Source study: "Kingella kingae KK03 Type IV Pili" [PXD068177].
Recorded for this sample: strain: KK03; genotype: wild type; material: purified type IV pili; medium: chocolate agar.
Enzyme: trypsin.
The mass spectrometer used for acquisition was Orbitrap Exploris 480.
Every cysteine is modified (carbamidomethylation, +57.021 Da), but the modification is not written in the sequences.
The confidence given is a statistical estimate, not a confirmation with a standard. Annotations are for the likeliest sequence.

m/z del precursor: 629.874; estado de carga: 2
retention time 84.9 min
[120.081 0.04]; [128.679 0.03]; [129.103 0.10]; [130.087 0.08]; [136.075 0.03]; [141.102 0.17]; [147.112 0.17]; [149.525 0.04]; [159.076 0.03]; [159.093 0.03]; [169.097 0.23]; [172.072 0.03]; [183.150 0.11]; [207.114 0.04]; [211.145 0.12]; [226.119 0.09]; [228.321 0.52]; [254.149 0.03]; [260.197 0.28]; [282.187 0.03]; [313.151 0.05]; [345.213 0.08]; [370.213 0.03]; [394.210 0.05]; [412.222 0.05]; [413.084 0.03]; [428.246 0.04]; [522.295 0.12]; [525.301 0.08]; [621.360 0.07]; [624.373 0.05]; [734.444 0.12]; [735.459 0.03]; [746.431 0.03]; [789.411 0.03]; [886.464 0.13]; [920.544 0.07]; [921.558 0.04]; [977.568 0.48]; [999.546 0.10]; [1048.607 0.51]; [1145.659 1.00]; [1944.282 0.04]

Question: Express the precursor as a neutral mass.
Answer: Neutral mass = 2 × (m/z − 1.00728) = 1257.733 Da.

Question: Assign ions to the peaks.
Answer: y(1) (147.112), y(2) (260.197), y(4) (522.295), y(5) (621.360), y(6) (734.444), y(8) (920.544), y(9) (977.568), y(10) (1048.607), y(11) (1145.659), b(2) (211.145), b(6) (525.301), b(10) (999.546), y(1)-H2O (129.103), y(1)-NH3 (130.087), a(2) (183.150), int(PA-CO) (141.102), int(PA) (169.097), int(PAG) (226.119), int(PAGS) (313.151), int(PAGSV) (412.222), imm(F) (120.081)

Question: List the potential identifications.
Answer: IPAGSVLVFDIK [99%]

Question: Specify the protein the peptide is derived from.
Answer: Peptidyl-prolyl cis-trans isomerase (fkpA, A0AAX2J548), residues 234 to 245.

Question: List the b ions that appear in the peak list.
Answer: b2, b6 and b10.

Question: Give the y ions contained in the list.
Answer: y1, y2, y4, y5, y6, y8, y9, y10 and y11.

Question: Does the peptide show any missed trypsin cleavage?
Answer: No missed cleavages.